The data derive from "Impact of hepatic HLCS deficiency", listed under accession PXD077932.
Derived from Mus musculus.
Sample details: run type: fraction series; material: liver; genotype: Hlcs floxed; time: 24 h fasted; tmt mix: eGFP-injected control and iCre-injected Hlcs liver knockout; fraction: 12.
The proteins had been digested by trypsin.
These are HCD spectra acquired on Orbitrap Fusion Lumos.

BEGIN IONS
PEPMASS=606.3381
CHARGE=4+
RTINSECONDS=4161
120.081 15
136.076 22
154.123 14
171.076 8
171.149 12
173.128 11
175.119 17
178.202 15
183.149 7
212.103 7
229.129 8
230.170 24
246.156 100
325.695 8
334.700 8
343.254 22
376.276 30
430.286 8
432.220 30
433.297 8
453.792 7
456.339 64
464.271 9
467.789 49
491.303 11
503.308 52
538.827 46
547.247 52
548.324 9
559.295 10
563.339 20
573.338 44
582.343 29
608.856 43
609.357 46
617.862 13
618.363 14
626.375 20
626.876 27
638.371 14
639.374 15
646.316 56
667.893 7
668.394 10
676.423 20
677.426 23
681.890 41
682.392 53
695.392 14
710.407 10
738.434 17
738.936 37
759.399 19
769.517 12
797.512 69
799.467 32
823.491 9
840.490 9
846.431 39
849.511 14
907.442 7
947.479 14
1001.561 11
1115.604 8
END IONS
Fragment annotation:
y1	175.119
y2	246.156
y4	432.220
y5	547.247
y6	646.316
y7	759.399
y8	846.431
y9	947.479
b1	343.254
b2	456.339
b5	797.512
b6^2+	467.789
b7^2+	503.308
b8^2+	538.827
b9^2+	582.343
b10^2+	617.862
b11^2+	681.890
b12^2+	738.434
y2-17	229.129
b9-18^2+	573.338
b10-18^2+	608.856
b20-18^2+	1115.604
a5	769.517
imm. F	120.081
tag ion	230.170
b10-18^2+ isotope	609.357
b10^2+ isotope	618.363
b11^2+ isotope	682.392
Call: (tmt)-LIPPFHAASAQLTSLVDADAR, probability 99%
PTMs: a TMT 6/10/11-plex tag on the N-terminus | Chemical formula: C106[13C]4H177N28[15N]O32 | Theoretical neutral mass: 2421.3219 Da | Precursor mass error: +0.6 ppm | Explained intensity: 67% | Bonds covered: 17 of 20 | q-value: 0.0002 | From protein: Formimidoyltransferase-cyclodeaminase (Ftcd, Q91XD4) | Order not fixed by the main ion series: P3-F5, A18-D19